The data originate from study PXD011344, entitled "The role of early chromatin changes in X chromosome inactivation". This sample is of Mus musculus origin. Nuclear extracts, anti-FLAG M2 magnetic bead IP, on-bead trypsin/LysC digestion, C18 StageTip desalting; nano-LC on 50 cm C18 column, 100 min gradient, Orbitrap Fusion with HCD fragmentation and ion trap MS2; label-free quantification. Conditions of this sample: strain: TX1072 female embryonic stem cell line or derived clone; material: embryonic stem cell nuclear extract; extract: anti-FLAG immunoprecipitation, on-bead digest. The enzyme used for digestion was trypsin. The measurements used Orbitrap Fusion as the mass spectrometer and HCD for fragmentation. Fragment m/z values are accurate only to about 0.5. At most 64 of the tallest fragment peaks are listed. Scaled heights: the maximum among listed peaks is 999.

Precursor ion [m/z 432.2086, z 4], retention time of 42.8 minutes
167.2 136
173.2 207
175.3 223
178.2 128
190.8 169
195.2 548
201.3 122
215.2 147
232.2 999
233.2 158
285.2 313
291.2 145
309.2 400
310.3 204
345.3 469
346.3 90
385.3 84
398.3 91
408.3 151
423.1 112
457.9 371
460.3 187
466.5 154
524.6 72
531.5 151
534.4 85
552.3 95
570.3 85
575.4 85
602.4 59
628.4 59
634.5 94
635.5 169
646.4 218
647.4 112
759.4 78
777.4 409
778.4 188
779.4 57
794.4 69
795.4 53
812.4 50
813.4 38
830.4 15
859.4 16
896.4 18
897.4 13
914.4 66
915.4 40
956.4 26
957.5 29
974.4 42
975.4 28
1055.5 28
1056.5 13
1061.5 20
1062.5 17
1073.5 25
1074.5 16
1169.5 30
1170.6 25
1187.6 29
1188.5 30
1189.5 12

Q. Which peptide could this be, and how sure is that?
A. GHNVGSLFHMADDLGR
Confidence in the match: 99%

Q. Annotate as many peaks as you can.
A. 175.3 = y1, 232.2 = y2, 345.3 = y3, 173.2 = y3(2+), 460.3 = y4, 575.4 = y5, 646.4 = y6, 777.4 = y7, 914.4 = y8, 457.9 = y8(2+), 1061.5 = y9, 531.5 = y9(2+), 195.2 = b2, 309.2 = b3, 408.3 = b4, 552.3 = b6, 812.4 = b8, 423.1 = b12(3+), 215.2 = y2-NH3, 628.4 = y6-H2O, 759.4 = y7-H2O, 178.2 = b2-NH3, 291.2 = b3-H2O, 534.4 = b6-H2O, 794.4 = b8-H2O, 466.5 = b9-H2O(2+), 167.2 = a2, 778.4 = y7 iso1, 915.4 = y8 iso1

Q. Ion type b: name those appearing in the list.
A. b2, b3, b4, b6, b8 and b12.

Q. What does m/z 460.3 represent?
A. The annotation at m/z 460.3 is y4, which stands for the last 4 residues (DLGR), charge 1+.

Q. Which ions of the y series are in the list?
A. y1, y2, y3, y4, y5, y6, y7, y8 and y9.